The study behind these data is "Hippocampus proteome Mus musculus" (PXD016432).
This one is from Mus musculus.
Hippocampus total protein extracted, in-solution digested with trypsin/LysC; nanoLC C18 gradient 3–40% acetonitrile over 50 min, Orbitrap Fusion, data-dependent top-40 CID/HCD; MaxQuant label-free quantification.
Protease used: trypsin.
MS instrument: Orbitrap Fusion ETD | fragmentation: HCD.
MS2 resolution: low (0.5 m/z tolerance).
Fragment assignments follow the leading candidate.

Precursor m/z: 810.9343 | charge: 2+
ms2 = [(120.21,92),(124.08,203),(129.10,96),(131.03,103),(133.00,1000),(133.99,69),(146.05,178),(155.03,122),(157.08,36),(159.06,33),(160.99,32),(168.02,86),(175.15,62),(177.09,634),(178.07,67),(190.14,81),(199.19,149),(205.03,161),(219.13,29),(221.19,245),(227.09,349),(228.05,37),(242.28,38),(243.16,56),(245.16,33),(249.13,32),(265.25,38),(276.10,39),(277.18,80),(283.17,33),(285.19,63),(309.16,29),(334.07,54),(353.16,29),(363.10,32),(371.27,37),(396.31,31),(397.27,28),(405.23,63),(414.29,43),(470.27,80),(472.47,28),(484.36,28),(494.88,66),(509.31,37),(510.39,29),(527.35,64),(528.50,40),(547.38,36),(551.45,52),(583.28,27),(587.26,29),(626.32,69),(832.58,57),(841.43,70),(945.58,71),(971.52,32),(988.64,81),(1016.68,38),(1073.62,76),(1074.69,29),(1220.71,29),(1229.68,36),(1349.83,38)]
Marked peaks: 245.16 = y2 | 157.08 = b1 | 285.19 = b2 | 414.29 = b3 | 527.35 = b4 | 626.32 = b5 | 841.43 = b7 | 988.64 = b8 | 1229.68 = b11 | 227.09 = y2-H2O | 396.31 = b3-H2O | 509.31 = b4-H2O | 971.52 = b8-NH3 | 129.10 = a1 | 1073.62 = a9 | 120.21 = immonium F
ID: (carb)-LKEIVTNFLAGFEP (prob. 0.85); alternatively other (prob. 0.15)
Modifications: carbamylation on the N-terminus | Mass error: -1.1 ppm | Bond coverage: 9 of 13 | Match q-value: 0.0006 | Organism: Mus musculus | Residues the ladder does not order: T6-N7, L9-G11, E13-P14